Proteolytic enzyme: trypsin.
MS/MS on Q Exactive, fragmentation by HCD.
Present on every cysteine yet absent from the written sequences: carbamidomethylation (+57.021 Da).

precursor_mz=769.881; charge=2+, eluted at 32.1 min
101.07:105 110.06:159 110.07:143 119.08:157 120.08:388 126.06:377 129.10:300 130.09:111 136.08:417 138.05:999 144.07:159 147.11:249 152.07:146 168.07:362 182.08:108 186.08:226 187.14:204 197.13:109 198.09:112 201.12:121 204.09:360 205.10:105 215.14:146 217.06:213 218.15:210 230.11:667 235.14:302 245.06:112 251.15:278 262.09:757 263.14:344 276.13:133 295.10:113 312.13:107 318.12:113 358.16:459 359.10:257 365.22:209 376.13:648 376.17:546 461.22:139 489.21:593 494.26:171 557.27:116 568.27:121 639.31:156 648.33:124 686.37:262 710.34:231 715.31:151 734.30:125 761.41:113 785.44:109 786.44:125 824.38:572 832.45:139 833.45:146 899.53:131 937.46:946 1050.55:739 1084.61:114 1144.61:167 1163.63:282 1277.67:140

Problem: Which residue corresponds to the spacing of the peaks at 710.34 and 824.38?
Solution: Delta = 114.04; match: asparagine (N) (residue mass 114.04).

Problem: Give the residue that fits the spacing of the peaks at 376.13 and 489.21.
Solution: Between the peaks lies a gap of 113.08, matching leucine or isoleucine (L/I), for which the residue mass is 113.08.

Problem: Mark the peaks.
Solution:
120.08 → immonium F
129.10 → y1-H2O
130.09 → y1-NH3
147.11 → y1
198.09 → b2-CH4SO
201.12 → y2-NH3
218.15 → y2
245.06 → b2-NH3
262.09 → b2
312.13 → b3-CH4SO
359.10 → b3-NH3
365.22 → y3
376.13 → b3
461.22 → a4
489.21 → b4
494.26 → y4
710.34 → y6
824.38 → y7
937.46 → y8
1050.55 → y9
1163.63 → y10
1277.67 → y11

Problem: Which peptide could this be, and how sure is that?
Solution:
* M[Oxidation]NNLLLNSEEFAK - 0.99

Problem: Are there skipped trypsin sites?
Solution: There are none.

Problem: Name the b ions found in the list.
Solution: b2, b3 and b4.